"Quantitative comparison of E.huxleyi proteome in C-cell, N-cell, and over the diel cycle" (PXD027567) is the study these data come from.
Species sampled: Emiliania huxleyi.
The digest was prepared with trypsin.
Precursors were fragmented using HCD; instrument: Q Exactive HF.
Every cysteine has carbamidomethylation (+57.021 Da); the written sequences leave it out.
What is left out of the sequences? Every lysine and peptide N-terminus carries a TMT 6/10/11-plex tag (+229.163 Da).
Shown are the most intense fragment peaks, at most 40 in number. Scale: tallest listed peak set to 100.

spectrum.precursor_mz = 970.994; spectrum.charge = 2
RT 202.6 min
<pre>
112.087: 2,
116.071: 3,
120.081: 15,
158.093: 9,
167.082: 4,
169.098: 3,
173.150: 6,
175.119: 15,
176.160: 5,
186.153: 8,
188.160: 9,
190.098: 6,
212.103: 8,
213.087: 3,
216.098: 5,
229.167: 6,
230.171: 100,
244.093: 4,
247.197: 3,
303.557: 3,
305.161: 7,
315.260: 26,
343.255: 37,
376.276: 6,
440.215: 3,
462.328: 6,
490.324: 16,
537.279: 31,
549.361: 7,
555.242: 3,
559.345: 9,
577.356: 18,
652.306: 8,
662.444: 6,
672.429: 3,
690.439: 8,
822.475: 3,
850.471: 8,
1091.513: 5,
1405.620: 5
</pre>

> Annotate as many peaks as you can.
y1 (175.119), y4 (537.279), y5 (652.306), y9 (1091.513), b1 (343.255), b2 (490.324), b3 (577.356), b4 (690.439), b5 (850.471), y1-NH3 (158.093), y2-NH3 (305.161), b3-H2O (559.345), b4-H2O (672.429), a1 (315.260), a2 (462.328), a3 (549.361), a4 (662.444), a5 (822.475), int PN (212.103), int SQ (216.098), int PNLD (440.215), int PNLDD (555.242), R-NH3 immonium (112.087), F immonium (120.081), tag ion (230.171)

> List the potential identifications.
LFSLCPNLDDSQFR
How sure: 99%
Alternatives: none in contention

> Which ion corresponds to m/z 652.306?
mz=652.306; ion=y5; description=the last 5 residues (DSQFR), charge 1+